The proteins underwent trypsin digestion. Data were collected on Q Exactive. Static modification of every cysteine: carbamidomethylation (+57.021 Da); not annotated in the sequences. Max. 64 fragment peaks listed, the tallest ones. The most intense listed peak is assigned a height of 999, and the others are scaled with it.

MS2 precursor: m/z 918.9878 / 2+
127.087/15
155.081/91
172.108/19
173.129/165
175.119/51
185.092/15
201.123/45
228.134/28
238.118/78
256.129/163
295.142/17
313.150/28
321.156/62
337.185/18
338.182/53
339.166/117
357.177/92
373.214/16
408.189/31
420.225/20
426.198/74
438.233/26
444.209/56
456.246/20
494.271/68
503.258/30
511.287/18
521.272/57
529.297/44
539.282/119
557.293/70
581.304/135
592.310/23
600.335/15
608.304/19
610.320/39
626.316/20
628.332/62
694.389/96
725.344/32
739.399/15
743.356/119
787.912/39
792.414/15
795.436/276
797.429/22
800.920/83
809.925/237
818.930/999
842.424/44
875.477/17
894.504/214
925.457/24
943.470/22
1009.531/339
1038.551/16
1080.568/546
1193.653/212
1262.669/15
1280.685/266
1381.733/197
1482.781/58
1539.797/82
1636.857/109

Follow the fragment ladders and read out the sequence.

The neutral mass is 1835.961 Da for the 2+ precursor at m/z 918.9878.

y ladder from the C-terminus, baseline water + proton = 19.018:
y1 175.119: +156.101 = R
y2 338.182: +163.063 = Y
y(n) 494.271: +156.089 = a gap consistent with R, or G + V
y(n) 581.304: +87.033 = S
y(n) 694.389: +113.085 = L/I
y(n) 795.436: +101.047 = T
y(n) 894.504: +99.068 = V
y(n) 1009.531: +115.027 = D
y(n) 1080.568: +71.037 = A
y(n) 1193.653: +113.085 = L/I
y(n) 1280.685: +87.032 = S
y(n) 1381.733: +101.048 = T
y(n) 1482.781: +101.048 = T
y(n) 1539.797: +57.016 = G
y(n) 1636.857: +97.060 = P
Step from the final y ion to the whole peptide (MH+): 200.11 = a gap consistent with L/I + S, or T + V

b series read N-terminus first; origin at a proton (1.007):
b2 201.123: +200.116 = a gap consistent with L/I + S, or T + V
b(n) 456.246: +255.123 = a stretch of undetermined residues
b(n) 557.293: +101.047 = T
b(n) 943.470: +386.177 = a stretch of undetermined residues

Sequence with mass gaps: [200.116 Da]PGTTSLADVTLS[156.089 Da]YR. L is written for L/I.

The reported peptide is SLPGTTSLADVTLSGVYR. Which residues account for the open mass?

200.116: SL, 200.116 by calculation
156.089: GV, 156.090 by calculation
The peptide's calculated mass is 1835.963 Da.

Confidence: 0.99
Identified fragments:
internal PG-CO: 127.09
internal PG: 155.08
a2: 173.13
y1: 175.12
b2: 201.12
internal PGT-H2O: 238.12
internal PGT: 256.13
y2-NH3: 321.16
b4-H2O: 337.19
y2: 338.18
internal PGTT: 357.18
y3-NH3: 420.23
b5-H2O: 438.23
internal PGTTS: 444.21
b5: 456.25
y4: 494.27
a6: 529.30
b6-H2O: 539.28
b6: 557.29
y5: 581.30
b7-H2O: 626.32
y6: 694.39
b8-H2O: 739.40
y7: 795.44
y16-H2O(2+): 809.93
y16(2+): 818.93
y17(2+): 875.48
y8: 894.50
b10-H2O: 925.46
b10: 943.47
y9: 1009.53
y10: 1080.57
y11: 1193.65
y12-H2O: 1262.67
y12: 1280.69
y13: 1381.73
y14: 1482.78
y15: 1539.80
y16: 1636.86